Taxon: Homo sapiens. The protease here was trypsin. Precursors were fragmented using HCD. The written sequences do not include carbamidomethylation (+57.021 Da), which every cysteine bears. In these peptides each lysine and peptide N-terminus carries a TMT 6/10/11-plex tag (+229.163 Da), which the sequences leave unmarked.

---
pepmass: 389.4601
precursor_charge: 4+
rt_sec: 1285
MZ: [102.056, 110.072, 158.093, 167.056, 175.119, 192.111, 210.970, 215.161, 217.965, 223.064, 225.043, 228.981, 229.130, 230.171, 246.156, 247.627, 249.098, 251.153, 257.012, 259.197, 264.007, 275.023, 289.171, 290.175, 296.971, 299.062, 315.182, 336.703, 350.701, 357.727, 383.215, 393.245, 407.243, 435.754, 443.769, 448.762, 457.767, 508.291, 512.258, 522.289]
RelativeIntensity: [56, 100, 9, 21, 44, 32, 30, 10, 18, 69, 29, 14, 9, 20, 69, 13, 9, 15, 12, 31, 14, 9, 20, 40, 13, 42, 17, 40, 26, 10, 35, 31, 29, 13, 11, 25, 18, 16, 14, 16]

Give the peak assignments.
y1 175.119
y2 246.156
y3 383.215
y3++ 192.111
y4 512.258
b2++ 251.153
b3++ 315.182
b4++ 350.701
b5++ 407.243
b6++ 457.767
b7++ 522.289
y1-NH3 158.093
y2-NH3 229.130
y4-H2O++ 247.627
b6-H2O++ 448.762
immonium E 102.056
immonium H 110.072
tag ion 230.171

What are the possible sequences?
RDQALTEEHAR
Certainty: confident, 99%
Lower-ranked matches: none

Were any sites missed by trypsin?
Yes: after R1 (1 in all).